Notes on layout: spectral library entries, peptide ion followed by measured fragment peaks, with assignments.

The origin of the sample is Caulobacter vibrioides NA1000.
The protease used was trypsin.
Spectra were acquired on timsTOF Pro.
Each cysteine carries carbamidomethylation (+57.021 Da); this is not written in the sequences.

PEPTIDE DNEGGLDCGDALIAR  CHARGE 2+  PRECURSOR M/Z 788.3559
1576.849 Th, 60
1189.658 Th, 89
1103.554 Th, 27 (y10)
1031.970 Th, 16
1005.572 Th, 71
990.480 Th, 72 (y9)
961.399 Th, 37
948.472 Th, 17
909.516 Th, 15
887.522 Th, 26
876.422 Th, 35
875.447 Th, 33 (y8)
833.379 Th, 40
790.384 Th, 26
790.357 Th, 22
781.890 Th, 20
780.416 Th, 18
779.356 Th, 31 (precursor-H2O^2)
778.425 Th, 31
778.369 Th, 22
773.442 Th, 18
770.336 Th, 26
759.444 Th, 19
756.344 Th, 18
731.856 Th, 17
721.385 Th, 18
716.405 Th, 30
715.420 Th, 100 (y7)
701.239 Th, 25
699.384 Th, 54
694.688 Th, 17
692.248 Th, 16
687.297 Th, 24
686.311 Th, 18
685.353 Th, 24
683.265 Th, 35 (b7-H2O)
679.310 Th, 22
676.251 Th, 14
675.328 Th, 15
660.806 Th, 17
639.281 Th, 37
616.276 Th, 19
615.347 Th, 15
609.305 Th, 16 (y12^2)
608.195 Th, 16
604.269 Th, 14
595.829 Th, 69
586.248 Th, 89 (b6)
584.621 Th, 22
572.266 Th, 18 (y11-NH3^2)
568.110 Th, 21
562.774 Th, 15
558.255 Th, 30 (a6)
556.320 Th, 15
551.196 Th, 16
544.365 Th, 17
525.758 Th, 19
522.183 Th, 16
518.596 Th, 16
512.254 Th, 18
507.292 Th, 23
495.732 Th, 33 (y9^2)
489.217 Th, 19
482.305 Th, 16
482.183 Th, 20
478.227 Th, 15
474.163 Th, 16
472.324 Th, 22 (y4)
460.225 Th, 14
457.137 Th, 24
456.140 Th, 39 (b5-NH3)
455.157 Th, 24 (b5-H2O)
454.181 Th, 18
442.233 Th, 18
441.191 Th, 21
438.723 Th, 22
431.167 Th, 16
429.140 Th, 15
416.143 Th, 26 (b4)
413.155 Th, 18
408.642 Th, 22
388.185 Th, 68
385.206 Th, 20
381.096 Th, 16
370.177 Th, 30
369.104 Th, 16
361.187 Th, 30
359.236 Th, 67 (y3)
359.124 Th, 50 (b3)
359.114 Th, 57
350.109 Th, 16
343.121 Th, 15
342.177 Th, 16
341.103 Th, 18 (b3-H2O)
325.148 Th, 31
302.112 Th, 25
276.166 Th, 19
274.161 Th, 14
230.075 Th, 17 (b2)
226.083 Th, 17
Confidence: near certain

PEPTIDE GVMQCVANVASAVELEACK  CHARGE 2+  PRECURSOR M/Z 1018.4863
2039.051 Th, 11
2037.096 Th, 24
2036.955 Th, 100
1881.852 Th, 12
1332.660 Th, 4
1227.164 Th, 4
1212.126 Th, 5
1195.413 Th, 4
1077.522 Th, 25 (y10)
1030.447 Th, 4
1006.477 Th, 21 (y9)
1004.446 Th, 4
1002.475 Th, 4
1002.450 Th, 5
997.454 Th, 4
990.472 Th, 5
989.924 Th, 5
989.018 Th, 5
988.988 Th, 4
983.517 Th, 4
982.822 Th, 5
977.928 Th, 4
974.885 Th, 4
969.429 Th, 4
965.956 Th, 4
961.451 Th, 8
959.431 Th, 12 (b9)
952.933 Th, 5
940.428 Th, 11 (y17^2)
919.971 Th, 4
919.425 Th, 8
910.428 Th, 5
897.378 Th, 5
874.921 Th, 7 (y16^2)
865.904 Th, 7 (y16-H2O^2)
860.372 Th, 6 (b8)
856.911 Th, 5
849.448 Th, 6
846.812 Th, 6
838.500 Th, 4
835.893 Th, 5
809.414 Th, 4
806.407 Th, 6
797.349 Th, 5
791.413 Th, 5
789.903 Th, 5
788.337 Th, 4
771.422 Th, 4
757.398 Th, 5
753.403 Th, 4
750.353 Th, 7
746.337 Th, 23 (b7)
723.397 Th, 12
714.346 Th, 4
709.394 Th, 4
702.326 Th, 6
696.814 Th, 4
692.406 Th, 4
685.772 Th, 4
677.313 Th, 4
677.289 Th, 4
671.338 Th, 4
658.339 Th, 6
658.275 Th, 6 (b6-NH3)
657.261 Th, 4
647.308 Th, 6
640.280 Th, 5
620.315 Th, 9 (y5)
615.316 Th, 5
598.258 Th, 5
587.308 Th, 4
584.288 Th, 6
574.324 Th, 9
572.292 Th, 4
569.742 Th, 5
562.241 Th, 5
557.205 Th, 4
527.229 Th, 4
523.273 Th, 5
520.217 Th, 4
507.229 Th, 5 (y4)
500.279 Th, 6
499.196 Th, 8
497.223 Th, 5
490.263 Th, 5
485.216 Th, 4
471.219 Th, 4
470.209 Th, 5
437.162 Th, 5
434.171 Th, 5
429.196 Th, 5
424.260 Th, 4
416.197 Th, 8 (b4)
400.215 Th, 4
388.172 Th, 6
378.177 Th, 4 (y3)
372.177 Th, 4 (int(ELE))
307.143 Th, 9 (y2)
302.134 Th, 6
299.040 Th, 4
Confidence: near certain

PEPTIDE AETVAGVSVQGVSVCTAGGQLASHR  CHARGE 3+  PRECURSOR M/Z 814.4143
2140.097 Th, 23 (y22)
2041.023 Th, 100 (y21)
1970.985 Th, 57
1912.979 Th, 11 (y19)
1813.904 Th, 66 (y18)
1627.790 Th, 50 (y16)
1502.722 Th, 5
1345.643 Th, 9
1256.601 Th, 6 (y12)
1158.566 Th, 5
1123.059 Th, 5
1121.069 Th, 14 (y23^2)
1062.523 Th, 5
1022.074 Th, 5
997.513 Th, 7 (y10)
987.010 Th, 8
985.503 Th, 33 (y20^2)
977.503 Th, 6
958.970 Th, 4
907.225 Th, 4
896.477 Th, 5 (y9)
825.425 Th, 6 (y8)
809.711 Th, 6
809.085 Th, 5
807.896 Th, 8
807.847 Th, 6
805.904 Th, 6 (y16-NH3^2)
796.392 Th, 5
795.664 Th, 6
768.417 Th, 8 (y7)
764.900 Th, 5
751.873 Th, 6
750.376 Th, 8 (y15^2)
744.320 Th, 4
732.332 Th, 6
728.869 Th, 5
728.347 Th, 5
728.309 Th, 4
714.036 Th, 13 (y22^3)
711.386 Th, 5 (y6)
698.365 Th, 5
691.336 Th, 7
682.020 Th, 6
681.342 Th, 5
672.322 Th, 10 (y13^2)
671.252 Th, 5
652.192 Th, 5
644.828 Th, 4
638.999 Th, 6
628.328 Th, 11 (b7)
627.347 Th, 5
610.322 Th, 18 (b7-H2O)
605.309 Th, 4
600.332 Th, 6 (a7)
583.676 Th, 5
579.785 Th, 11
579.275 Th, 16 (y11^2)
574.363 Th, 7
571.179 Th, 7
561.152 Th, 5
558.285 Th, 12
539.283 Th, 11
529.256 Th, 6 (b6)
526.290 Th, 8
516.226 Th, 4
511.250 Th, 20 (b6-H2O)
498.195 Th, 5
484.244 Th, 5
472.238 Th, 8 (b5)
471.256 Th, 4
470.247 Th, 5 (y4)
454.231 Th, 22 (b5-H2O)
444.243 Th, 5 (a5)
442.196 Th, 5
428.215 Th, 9
414.244 Th, 5
402.207 Th, 4
399.212 Th, 5 (y3)
396.223 Th, 15
384.709 Th, 6 (y7^2)
384.192 Th, 13
383.194 Th, 13 (b4-H2O)
374.211 Th, 16
373.169 Th, 6
357.172 Th, 5
355.209 Th, 5
355.198 Th, 17
355.163 Th, 8
337.050 Th, 6
329.145 Th, 12
326.207 Th, 7
310.133 Th, 5
302.170 Th, 5
302.134 Th, 24 (b3)
297.189 Th, 5
285.119 Th, 6
284.124 Th, 12 (b3-H2O)
273.158 Th, 5
272.159 Th, 7 (int(TVA))
197.168 Th, 6
Confidence: near certain

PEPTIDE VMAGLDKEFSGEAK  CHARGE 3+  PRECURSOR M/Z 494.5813
1180.582 Th, 22 (y11)
1077.561 Th, 12
1077.519 Th, 11
1039.462 Th, 9
1011.489 Th, 32 (y9 M+1)
1010.489 Th, 31 (y9)
992.464 Th, 15 (y9-H2O)
895.447 Th, 31 (y8)
893.428 Th, 21
868.502 Th, 11
831.412 Th, 9
793.330 Th, 13
786.351 Th, 9
779.373 Th, 10
767.379 Th, 16
767.352 Th, 79 (y7)
765.342 Th, 9
761.380 Th, 15
759.364 Th, 10
748.344 Th, 44
727.336 Th, 11
708.336 Th, 10
695.840 Th, 16
692.344 Th, 14
691.834 Th, 59 (y13^2)
683.336 Th, 11
660.384 Th, 27
649.340 Th, 10
644.708 Th, 9
640.818 Th, 11
638.310 Th, 98 (y6)
638.282 Th, 12
626.315 Th, 100 (y12^2)
617.819 Th, 18
616.316 Th, 15
615.304 Th, 11
605.289 Th, 10
601.990 Th, 15
601.306 Th, 11
596.293 Th, 30
591.295 Th, 37
590.798 Th, 23 (y11^2)
575.263 Th, 16
571.274 Th, 12
562.787 Th, 27
562.286 Th, 14 (y10^2)
559.260 Th, 9
549.272 Th, 12
543.275 Th, 49
533.264 Th, 9
532.197 Th, 14
525.271 Th, 21
510.228 Th, 8
506.238 Th, 45
505.738 Th, 13 (y9^2)
504.239 Th, 17
504.122 Th, 9
499.206 Th, 14
492.243 Th, 26 (int(KEFS))
491.263 Th, 23
491.246 Th, 35 (y5)
490.235 Th, 9
487.239 Th, 24 (b9-H2O^2)
486.239 Th, 11
485.258 Th, 13
482.197 Th, 9
448.734 Th, 13 (y8^2 M+1)
448.231 Th, 12 (y8^2)
447.182 Th, 10
442.120 Th, 15
441.184 Th, 9
436.222 Th, 10
430.197 Th, 10
429.170 Th, 15
423.174 Th, 10
421.178 Th, 21
417.227 Th, 10
409.180 Th, 14
405.157 Th, 13
404.213 Th, 22 (y4)
393.150 Th, 11
390.204 Th, 9
387.204 Th, 13
357.174 Th, 19 (int(AGLD))
355.170 Th, 12
345.961 Th, 8
345.902 Th, 9
345.222 Th, 9
345.194 Th, 18
345.134 Th, 11
341.191 Th, 9
339.199 Th, 10
331.188 Th, 9
289.085 Th, 15
270.146 Th, 16
263.023 Th, 10
260.106 Th, 9 (int(MAG))
239.102 Th, 9
231.115 Th, 36 (b2)
204.121 Th, 12
Confidence: near certain